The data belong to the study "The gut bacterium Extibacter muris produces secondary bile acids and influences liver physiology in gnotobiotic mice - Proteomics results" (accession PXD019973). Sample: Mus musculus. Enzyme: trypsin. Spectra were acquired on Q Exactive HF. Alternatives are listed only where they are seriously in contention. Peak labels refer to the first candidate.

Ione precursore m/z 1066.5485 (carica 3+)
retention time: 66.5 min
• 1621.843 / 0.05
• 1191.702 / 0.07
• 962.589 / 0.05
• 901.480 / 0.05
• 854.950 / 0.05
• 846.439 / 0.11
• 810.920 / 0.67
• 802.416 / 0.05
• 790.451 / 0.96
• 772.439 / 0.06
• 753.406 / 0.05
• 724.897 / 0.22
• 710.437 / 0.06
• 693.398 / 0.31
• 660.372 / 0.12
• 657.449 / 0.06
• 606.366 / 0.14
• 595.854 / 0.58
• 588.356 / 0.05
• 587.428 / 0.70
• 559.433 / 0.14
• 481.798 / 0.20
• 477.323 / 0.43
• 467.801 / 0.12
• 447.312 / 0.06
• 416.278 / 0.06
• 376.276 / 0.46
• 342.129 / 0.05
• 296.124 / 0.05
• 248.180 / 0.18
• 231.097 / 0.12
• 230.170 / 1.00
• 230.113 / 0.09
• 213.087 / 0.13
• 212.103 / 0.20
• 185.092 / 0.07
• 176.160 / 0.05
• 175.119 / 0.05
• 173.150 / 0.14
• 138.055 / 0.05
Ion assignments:
* 185.092 = int(PS)
* 212.103 = int(QT-H2O)
* 213.087 = int(TE-H2O)
* 230.113 = int(QT)
* 230.170 = whole tag
* 231.097 = int(TE)
* 376.276 = y1
* 416.278 = b3^2
* 477.323 = y2
* 481.798 = b4^2
* 559.433 = a1
* 587.428 = b1
* 588.356 = y3-H2O
* 595.854 = b6^2
* 606.366 = y3
* 660.372 = b7^2
* 693.398 = y4
* 724.897 = b8^2
* 753.406 = b9^2
* 772.439 = y5-H2O
* 790.451 = y5
* 810.920 = b10^2
* 846.439 = b11^2
* 901.480 = y6-NH3
* 962.589 = b4
Proposed peptide: [TMT6plex]-K[TMT6plex]PFMLDEEGDAQTEETQPSETK[TMT6plex] (prob. 90%)
Modified residues: a TMT 6/10/11-plex tag on the N-terminus, a TMT 6/10/11-plex tag on K1 and a TMT 6/10/11-plex tag on K22
Cleavages seen: 14 of 21
Source protein: Eukaryotic translation initiation factor 2 subunit 2 (Eif2s2, Q99L45)
Location: 21-42
Order not shown by the fragments: P2-F3, L5-D6, Q12-Q17